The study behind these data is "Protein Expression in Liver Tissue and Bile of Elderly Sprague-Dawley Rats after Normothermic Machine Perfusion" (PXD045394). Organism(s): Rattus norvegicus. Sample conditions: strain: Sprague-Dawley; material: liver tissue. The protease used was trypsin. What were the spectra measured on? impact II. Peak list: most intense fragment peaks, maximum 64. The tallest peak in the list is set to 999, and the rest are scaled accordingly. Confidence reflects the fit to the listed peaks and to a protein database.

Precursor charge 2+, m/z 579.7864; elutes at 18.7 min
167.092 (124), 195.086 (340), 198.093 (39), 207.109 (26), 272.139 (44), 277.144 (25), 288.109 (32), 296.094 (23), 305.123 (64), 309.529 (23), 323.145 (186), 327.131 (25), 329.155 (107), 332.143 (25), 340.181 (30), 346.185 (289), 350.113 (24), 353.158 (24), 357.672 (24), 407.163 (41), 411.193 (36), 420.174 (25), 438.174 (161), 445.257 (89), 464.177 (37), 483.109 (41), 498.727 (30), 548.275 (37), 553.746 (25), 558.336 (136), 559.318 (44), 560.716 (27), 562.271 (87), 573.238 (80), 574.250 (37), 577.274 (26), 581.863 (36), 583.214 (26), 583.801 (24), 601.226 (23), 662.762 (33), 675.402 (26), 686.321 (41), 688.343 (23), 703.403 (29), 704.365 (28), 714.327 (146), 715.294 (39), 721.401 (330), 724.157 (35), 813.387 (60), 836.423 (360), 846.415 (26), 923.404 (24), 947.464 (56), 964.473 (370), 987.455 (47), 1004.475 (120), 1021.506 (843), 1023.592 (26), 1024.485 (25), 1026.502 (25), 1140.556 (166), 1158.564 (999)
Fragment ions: 346.185 y3+; 445.257 y4+; 558.336 y5+; 721.401 y6+; 836.423 y7+; 964.473 y8+; 1021.506 y9+; 195.086 b2+; 323.145 b3+; 438.174 b4+; 601.226 b5+; 714.327 b6+; 813.387 b7+; 272.139 y2-NH3+; 329.155 y3-NH3+; 704.365 y6-NH3+; 947.464 y8-NH3+; 1004.475 y9-NH3+; 167.092 a2+; 573.238 a5+; 686.321 a6+; 1158.564 parent+; 464.177 int GQDY
Assignment: HGQDYLVGNR
ID confidence: high, 99%
PTMs: none | Theoretical neutral mass: 1157.5578 Da | Error: +0.4 ppm | Neutral mass: 1157.558 Da | Peptide ends: one end was not made by the enzyme | Residues whose order the peaks leave open: G8-R10